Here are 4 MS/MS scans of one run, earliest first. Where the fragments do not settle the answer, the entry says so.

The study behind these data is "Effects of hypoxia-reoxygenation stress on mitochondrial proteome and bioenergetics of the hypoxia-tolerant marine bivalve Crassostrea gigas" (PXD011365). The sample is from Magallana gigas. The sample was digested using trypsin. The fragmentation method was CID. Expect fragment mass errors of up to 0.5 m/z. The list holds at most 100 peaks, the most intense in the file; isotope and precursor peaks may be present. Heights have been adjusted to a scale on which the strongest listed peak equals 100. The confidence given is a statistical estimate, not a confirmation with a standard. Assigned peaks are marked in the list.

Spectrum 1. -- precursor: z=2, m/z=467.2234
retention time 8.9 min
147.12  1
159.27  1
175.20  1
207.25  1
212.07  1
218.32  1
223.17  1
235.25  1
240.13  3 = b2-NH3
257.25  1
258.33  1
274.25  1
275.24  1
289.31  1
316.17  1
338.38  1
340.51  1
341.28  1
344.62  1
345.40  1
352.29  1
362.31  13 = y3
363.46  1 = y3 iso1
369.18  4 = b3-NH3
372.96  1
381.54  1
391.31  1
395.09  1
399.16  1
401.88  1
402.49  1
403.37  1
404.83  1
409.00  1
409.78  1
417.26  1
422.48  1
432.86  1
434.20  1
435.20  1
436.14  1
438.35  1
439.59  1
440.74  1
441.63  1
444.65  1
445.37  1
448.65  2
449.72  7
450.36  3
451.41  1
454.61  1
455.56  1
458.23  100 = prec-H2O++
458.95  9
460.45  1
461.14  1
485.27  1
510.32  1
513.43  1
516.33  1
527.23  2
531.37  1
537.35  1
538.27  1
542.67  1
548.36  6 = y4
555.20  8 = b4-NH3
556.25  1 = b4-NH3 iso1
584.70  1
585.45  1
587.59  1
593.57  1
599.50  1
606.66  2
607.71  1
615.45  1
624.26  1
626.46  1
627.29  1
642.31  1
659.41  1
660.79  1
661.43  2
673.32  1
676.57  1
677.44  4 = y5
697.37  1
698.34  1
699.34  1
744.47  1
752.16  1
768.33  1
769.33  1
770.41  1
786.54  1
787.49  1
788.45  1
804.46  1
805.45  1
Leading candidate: QQEWSQK
Confidence in the match: leaning, 70%

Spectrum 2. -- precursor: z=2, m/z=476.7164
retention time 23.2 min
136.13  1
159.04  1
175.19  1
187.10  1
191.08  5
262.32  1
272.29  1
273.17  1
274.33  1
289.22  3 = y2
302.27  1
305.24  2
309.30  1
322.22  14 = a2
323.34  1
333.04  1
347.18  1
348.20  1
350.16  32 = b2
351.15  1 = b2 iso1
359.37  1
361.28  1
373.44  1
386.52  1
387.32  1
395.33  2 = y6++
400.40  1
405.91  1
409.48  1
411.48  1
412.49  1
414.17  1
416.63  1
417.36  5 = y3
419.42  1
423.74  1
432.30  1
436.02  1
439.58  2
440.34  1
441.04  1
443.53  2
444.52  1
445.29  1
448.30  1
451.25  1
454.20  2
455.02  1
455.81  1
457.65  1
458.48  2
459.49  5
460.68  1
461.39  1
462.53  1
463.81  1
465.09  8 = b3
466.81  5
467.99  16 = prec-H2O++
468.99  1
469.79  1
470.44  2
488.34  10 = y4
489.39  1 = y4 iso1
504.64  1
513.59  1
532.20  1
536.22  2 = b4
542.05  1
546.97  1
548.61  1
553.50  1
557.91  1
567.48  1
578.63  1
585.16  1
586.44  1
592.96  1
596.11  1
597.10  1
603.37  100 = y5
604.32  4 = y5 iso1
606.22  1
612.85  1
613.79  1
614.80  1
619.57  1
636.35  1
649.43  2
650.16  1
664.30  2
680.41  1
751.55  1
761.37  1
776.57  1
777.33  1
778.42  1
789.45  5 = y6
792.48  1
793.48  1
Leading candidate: YWDAQNR
Confidence in the match: confident, 98%
Chemical formula: C42H57N13O13; Cleavages seen: 5 of 6; Residues whose order the peaks leave open: N6-R7

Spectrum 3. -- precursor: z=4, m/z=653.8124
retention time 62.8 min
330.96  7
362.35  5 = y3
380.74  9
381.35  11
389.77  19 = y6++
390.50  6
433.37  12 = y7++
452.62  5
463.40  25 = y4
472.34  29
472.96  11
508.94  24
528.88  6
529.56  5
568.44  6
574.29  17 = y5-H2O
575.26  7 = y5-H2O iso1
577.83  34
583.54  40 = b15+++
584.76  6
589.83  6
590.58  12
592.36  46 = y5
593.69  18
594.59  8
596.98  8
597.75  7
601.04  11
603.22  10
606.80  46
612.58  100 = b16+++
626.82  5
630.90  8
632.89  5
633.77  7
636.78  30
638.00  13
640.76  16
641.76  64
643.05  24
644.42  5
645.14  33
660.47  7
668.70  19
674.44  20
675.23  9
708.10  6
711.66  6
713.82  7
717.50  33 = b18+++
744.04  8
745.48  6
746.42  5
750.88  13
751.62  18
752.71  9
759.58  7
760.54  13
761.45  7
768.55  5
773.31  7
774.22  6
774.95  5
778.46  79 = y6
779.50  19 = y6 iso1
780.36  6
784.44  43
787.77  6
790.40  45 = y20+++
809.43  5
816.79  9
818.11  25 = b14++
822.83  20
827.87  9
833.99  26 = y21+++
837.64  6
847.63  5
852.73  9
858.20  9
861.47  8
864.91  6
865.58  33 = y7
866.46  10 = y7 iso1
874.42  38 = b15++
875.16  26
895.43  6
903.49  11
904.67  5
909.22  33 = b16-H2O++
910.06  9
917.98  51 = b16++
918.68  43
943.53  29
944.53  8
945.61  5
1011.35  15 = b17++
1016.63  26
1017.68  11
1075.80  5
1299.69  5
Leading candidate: IMDDDDDRKIFVGNLSWETSQK
Confidence in the match: confident, 98%
Chemical formula: C112H174N30O40S; Cleavages seen: 8 of 21; Residues whose order the peaks leave open: D3-N14, S20-K22

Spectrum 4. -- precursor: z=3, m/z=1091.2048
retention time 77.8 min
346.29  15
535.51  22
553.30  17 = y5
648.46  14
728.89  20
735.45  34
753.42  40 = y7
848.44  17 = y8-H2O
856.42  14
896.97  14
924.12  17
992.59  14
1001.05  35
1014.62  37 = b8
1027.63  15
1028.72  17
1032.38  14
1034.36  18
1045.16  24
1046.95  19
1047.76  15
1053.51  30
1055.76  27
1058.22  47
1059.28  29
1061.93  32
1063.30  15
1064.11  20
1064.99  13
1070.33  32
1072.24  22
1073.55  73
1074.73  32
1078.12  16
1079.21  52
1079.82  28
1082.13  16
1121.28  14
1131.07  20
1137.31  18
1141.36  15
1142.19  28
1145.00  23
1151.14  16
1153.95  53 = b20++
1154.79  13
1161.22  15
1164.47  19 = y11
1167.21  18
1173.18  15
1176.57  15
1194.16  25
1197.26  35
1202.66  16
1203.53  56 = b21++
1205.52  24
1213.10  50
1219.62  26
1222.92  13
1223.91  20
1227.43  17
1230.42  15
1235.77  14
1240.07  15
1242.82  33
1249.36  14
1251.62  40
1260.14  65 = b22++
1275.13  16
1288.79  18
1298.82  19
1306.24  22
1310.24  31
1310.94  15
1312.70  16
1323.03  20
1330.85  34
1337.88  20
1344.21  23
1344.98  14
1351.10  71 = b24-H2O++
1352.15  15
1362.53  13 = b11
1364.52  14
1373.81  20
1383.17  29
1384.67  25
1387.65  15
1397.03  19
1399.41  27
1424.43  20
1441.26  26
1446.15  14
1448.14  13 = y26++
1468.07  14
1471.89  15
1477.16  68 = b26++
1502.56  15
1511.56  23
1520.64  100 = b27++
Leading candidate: M(ox)TQIM(ox)FETFNSPAMYVAIQAVLSLYASGR
Confidence in the match: doubtful, 30%
Also possible: M(ox)TQIMFETFNSPAM(ox)YVAIQAVLSLYASGR, doubtful, 10%; MTQIM(ox)FETFNSPAM(ox)YVAIQAVLSLYASGR, doubtful, 5%